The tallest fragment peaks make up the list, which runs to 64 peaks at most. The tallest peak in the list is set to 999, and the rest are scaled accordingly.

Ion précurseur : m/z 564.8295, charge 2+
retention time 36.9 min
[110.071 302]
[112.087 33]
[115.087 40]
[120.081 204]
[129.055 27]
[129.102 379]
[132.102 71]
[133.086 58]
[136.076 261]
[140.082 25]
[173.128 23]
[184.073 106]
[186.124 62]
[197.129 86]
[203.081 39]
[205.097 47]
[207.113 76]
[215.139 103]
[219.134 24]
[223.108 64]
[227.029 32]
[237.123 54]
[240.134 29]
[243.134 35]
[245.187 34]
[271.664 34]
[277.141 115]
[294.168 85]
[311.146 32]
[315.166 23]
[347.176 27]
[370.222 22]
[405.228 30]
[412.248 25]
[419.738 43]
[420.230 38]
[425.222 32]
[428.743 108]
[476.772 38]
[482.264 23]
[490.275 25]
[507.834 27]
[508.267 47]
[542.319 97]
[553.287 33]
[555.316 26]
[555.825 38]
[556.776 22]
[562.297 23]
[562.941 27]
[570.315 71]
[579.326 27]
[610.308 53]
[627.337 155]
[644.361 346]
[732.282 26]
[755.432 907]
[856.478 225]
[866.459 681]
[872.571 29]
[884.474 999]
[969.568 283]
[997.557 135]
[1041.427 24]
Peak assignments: 132.102 [y1] | 245.187 [y2] | 294.168 [b2] | 570.315 [b4] | 627.337 [b5] | 755.432 [b6] | 884.474 [b7] | 997.557 [b8] | 542.319 [y5-NH3] | 271.664 [y5-NH3++] | 277.141 [b2-NH3] | 553.287 [b4-NH3] | 610.308 [b5-NH3] | 866.459 [b7-H2O] | 490.275 [b8-H2O++] | 856.478 [a7] | 969.568 [a8] | 555.825 [prec-H2O++] | 186.124 [internal GK] | 215.139 [internal EI-CO] | 243.134 [internal EI] | 315.166 [internal GKE] | 110.071 [immonium H] | 112.087 [immonium R-NH3] | 136.076 [immonium Y]
Best match: HRYLGKEIL
Certainty: 0.99
Mods: none; Monoisotopic mass: 1127.6451 Da; Precursor error: -0.6 ppm; Explained intensity: 67%; Protein: Fc receptor-like protein 5 (FCRL5, Q96RD9); Residues: 59-67; Organism: Homo sapiens; Order not fixed by the main ion series: H1-R2, Y3-L4

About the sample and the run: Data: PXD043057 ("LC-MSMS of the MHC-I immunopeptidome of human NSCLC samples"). The specimen is from Homo sapiens. Sample conditions: material: lung tumor tissue; clinical group: non-small cell lung carcinoma; extract: MHC class I immunoprecipitation (W6/32), eluted peptides. Note that the peptides were measured with no protease digestion. Mass spectrometer used: orbitrap.